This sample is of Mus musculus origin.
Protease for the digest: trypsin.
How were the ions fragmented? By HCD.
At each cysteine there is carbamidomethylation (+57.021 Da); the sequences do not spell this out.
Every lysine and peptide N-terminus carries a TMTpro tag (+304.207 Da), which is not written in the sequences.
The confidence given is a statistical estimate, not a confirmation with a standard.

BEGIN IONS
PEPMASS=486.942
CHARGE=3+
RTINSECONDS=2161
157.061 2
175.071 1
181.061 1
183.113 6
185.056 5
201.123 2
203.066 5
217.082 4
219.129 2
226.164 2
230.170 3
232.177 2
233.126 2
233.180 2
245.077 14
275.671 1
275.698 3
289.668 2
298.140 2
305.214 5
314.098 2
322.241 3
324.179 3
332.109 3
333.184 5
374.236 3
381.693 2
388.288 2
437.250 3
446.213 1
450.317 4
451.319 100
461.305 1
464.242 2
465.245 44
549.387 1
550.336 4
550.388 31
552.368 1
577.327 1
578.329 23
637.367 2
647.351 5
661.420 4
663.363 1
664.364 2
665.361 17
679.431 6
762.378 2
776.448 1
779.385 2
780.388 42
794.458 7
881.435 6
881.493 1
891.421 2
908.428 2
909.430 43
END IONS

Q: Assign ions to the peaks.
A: 451.319 [y(1)+]; 226.164 [y(1)++]; 550.388 [y(2)+]; 275.698 [y(2)++]; 679.431 [y(3)+]; 794.458 [y(4)+]; 881.493 [y(5)+]; 465.245 [b(1)+]; 578.329 [b(2)+]; 665.361 [b(3)+]; 780.388 [b(4)+]; 909.430 [b(5)+]; 661.420 [y(3)-H2O+]; 776.448 [y(4)-H2O+]; 647.351 [b(3)-H2O+]; 762.378 [b(4)-H2O+]; 891.421 [b(5)-H2O+]; 437.250 [a(1)+]; 550.336 [a(2)+]; 637.367 [a(3)+]; 881.435 [a(5)+]; 175.071 [SD-CO internal]; 183.113 [LS-H2O internal]; 185.056 [SD-H2O internal]; 201.123 [LS internal]; 203.066 [SD internal]; 217.082 [DE-CO internal]; 245.077 [DE internal]; 314.098 [SDE-H2O internal]; 332.109 [SDE internal]; 305.214 [intact tag]

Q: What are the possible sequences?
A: CLSDEVK
Confidence in the match: 99%
Alternatives: none

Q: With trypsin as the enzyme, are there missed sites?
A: Zero.

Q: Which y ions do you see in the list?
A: y1, y2, y3, y4 and y5.

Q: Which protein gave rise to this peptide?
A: Guanine nucleotide-binding protein subunit alpha-11 (Gna11, P21278), residues 10 to 16.